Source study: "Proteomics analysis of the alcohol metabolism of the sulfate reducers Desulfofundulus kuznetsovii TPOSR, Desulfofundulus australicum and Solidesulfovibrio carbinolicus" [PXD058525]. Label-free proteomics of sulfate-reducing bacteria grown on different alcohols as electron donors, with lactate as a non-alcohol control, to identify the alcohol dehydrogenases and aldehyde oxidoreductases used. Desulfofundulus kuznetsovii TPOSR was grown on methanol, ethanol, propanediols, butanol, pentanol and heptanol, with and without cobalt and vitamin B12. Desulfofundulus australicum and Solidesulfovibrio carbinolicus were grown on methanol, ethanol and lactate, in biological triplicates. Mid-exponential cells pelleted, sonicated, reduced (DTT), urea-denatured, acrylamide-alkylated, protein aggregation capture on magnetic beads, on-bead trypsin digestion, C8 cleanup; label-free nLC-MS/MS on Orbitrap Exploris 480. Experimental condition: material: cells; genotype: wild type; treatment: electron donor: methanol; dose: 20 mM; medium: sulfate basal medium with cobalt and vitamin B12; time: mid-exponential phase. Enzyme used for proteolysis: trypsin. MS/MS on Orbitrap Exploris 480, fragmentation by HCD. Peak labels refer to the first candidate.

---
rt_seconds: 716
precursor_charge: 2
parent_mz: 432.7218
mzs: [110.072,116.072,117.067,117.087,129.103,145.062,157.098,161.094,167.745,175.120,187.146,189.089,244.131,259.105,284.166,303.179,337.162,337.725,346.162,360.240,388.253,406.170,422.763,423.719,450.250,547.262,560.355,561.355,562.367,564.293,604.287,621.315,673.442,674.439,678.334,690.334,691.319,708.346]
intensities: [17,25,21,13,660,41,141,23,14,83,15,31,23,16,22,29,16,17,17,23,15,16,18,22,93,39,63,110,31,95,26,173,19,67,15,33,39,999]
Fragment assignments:
  117.067 internal SG-CO
  129.103 a2
  145.062 internal SG
  157.098 b2
  175.120 y1
  244.131 b3
  259.105 internal SGN
  303.179 y2
  346.162 y6-NH3++
  423.719 p-H2O++
  450.250 y3
  547.262 y4-NH3
  564.293 y4
  604.287 y5-NH3
  621.315 y5
  690.334 y6-H2O
  691.319 y6-NH3
  708.346 y6
Top hit: GVSGNFQR - 0.99
Monoisotopic mass: 863.4250 Da
Error: +4.7 ppm
Matched intensity: 82%
Cleavages seen: 6 of 7
Protein: Class I SAM-dependent methyltransferase (C3Y92_16680, A0A4P6HRE1)
Residues: 251-258
Measured neutral mass: 863.429 Da
Order not shown by the fragments: G1-V2